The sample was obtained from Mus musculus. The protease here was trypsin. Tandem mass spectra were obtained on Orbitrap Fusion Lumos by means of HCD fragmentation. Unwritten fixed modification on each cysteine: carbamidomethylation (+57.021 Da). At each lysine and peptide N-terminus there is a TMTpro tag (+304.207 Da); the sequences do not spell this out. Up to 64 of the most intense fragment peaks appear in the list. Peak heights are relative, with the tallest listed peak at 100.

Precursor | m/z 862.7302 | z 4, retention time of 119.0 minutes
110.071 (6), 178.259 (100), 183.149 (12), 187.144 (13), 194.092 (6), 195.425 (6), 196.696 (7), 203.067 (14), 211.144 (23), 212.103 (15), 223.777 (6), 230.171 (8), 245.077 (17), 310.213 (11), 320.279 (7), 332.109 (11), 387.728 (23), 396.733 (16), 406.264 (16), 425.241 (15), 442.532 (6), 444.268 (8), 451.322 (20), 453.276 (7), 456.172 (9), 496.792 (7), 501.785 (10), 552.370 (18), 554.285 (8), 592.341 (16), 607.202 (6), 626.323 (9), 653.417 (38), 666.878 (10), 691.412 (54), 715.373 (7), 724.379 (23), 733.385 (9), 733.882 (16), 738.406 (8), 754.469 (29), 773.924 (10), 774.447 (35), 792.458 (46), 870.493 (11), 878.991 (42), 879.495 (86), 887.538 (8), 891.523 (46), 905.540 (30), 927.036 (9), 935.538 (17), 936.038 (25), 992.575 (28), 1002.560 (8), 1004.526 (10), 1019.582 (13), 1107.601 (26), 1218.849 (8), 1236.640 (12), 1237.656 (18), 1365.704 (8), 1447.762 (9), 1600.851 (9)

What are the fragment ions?
451.322 = y1; 552.370 = y2; 653.417 = y3; 754.469 = y4; 891.523 = y5; 1019.582 = y6; 666.878 = y9^2+; 1447.762 = y10; 773.924 = y11^2+; 878.991 = y13^2+; 935.538 = y14^2+; 406.264 = b1; 592.341 = b2; 691.412 = b3; 792.458 = b4; 905.540 = b5; 992.575 = b6; 1107.601 = b7; 1236.640 = b8; 1002.560 = y6-NH3; 501.785 = y6-NH3^2+; 774.447 = b4-H2O; 887.538 = b5-H2O; 183.149 = internal-LP-CO; 203.067 = internal-SD; 211.144 = internal-LP; 245.077 = internal-DE; 310.213 = internal-PLV; 332.109 = internal-SDE; 425.241 = internal-PLVD; 554.285 = internal-PLVDE; 110.071 = imm H; 879.495 = y13^2+ M+1; 936.038 = y14^2+ M+1

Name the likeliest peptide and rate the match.
TWVTLSDEQTILPLVDEALQHTTTK (prob. 0.99)

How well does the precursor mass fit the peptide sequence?
Calculation gives m/z 862.7271, hence an error of +3.6 ppm.

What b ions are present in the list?
b1, b2, b3, b4, b5, b6, b7 and b8.

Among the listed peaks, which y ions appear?
y1, y2, y3, y4, y5, y6, y9, y10, y11, y13 and y14.